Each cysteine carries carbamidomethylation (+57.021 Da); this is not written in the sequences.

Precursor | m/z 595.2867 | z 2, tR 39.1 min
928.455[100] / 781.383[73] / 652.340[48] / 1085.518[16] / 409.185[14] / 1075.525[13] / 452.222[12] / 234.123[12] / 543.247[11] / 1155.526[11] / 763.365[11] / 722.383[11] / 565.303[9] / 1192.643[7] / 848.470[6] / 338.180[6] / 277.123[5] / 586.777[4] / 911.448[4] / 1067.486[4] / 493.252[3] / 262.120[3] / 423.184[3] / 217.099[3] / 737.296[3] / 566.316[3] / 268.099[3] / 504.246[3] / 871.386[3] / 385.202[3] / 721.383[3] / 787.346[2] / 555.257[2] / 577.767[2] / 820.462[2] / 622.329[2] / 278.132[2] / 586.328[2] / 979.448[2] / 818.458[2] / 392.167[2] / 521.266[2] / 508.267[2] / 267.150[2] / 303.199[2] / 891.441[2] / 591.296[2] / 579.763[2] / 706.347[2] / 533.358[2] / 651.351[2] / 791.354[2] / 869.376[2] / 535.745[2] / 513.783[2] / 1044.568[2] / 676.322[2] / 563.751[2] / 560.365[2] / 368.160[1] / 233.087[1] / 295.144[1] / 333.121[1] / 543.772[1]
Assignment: NFFESLNYR
Est. probability: 0.99
Other possibilities: nothing close
Elemental formula: C55H76N14O16 | Mass error: +2.1 ppm | Bonds covered: 7 of 8 | From protein: Bacillithiol biosynthesis deacetylase BshB1 (SAMN05444388_102249, A0A1M5ITR4) | Position in protein: 199-207 | Species: Flavobacterium johnsoniae | Observed mass: 1188.559 Da | Residues whose order the peaks leave open: Y8-R9
Labelled peaks:
928.455[100] "y7" / 781.383[73] "y6" / 652.340[48] "y5" / 1085.518[16] "?" / 409.185[14] "b3" / 1075.525[13] "y8" / 452.222[12] "y3" / 234.123[12] "a2" / 543.247[11] "?" / 1155.526[11] "?" / 763.365[11] "y6-H2O" / 722.383[11] "?" / 565.303[9] "y4" / 1192.643[7] "?" / 848.470[6] "?" / 338.180[6] "y2" / 277.123[5] "?" / 586.777[4] "parent-NH3++" / 911.448[4] "?" / 1067.486[4] "?" / 493.252[3] "?" / 262.120[3] "b2" / 423.184[3] "?" / 217.099[3] "?" / 737.296[3] "?" / 566.316[3] "?" / 268.099[3] "?" / 504.246[3] "?" / 871.386[3] "?" / 385.202[3] "?" / 721.383[3] "?" / 787.346[2] "?" / 555.257[2] "?" / 577.767[2] "?" / 820.462[2] "?" / 622.329[2] "?" / 278.132[2] "?" / 586.328[2] "?" / 979.448[2] "?" / 818.458[2] "?" / 392.167[2] "b3-NH3" / 521.266[2] "?" / 508.267[2] "?" / 267.150[2] "FF-CO internal" / 303.199[2] "?" / 891.441[2] "?" / 591.296[2] "?" / 579.763[2] "?" / 706.347[2] "?" / 533.358[2] "?" / 651.351[2] "?" / 791.354[2] "?" / 869.376[2] "?" / 535.745[2] "?" / 513.783[2] "?" / 1044.568[2] "?" / 676.322[2] "?" / 563.751[2] "?" / 560.365[2] "?" / 368.160[1] "?" / 233.087[1] "?" / 295.144[1] "FF internal" / 333.121[1] "?" / 543.772[1] "?"

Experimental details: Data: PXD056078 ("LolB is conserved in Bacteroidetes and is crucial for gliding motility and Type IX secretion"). The sample analysed here came from Flavobacterium johnsoniae. enzyme=trypsin. Spectra from timsTOF Pro.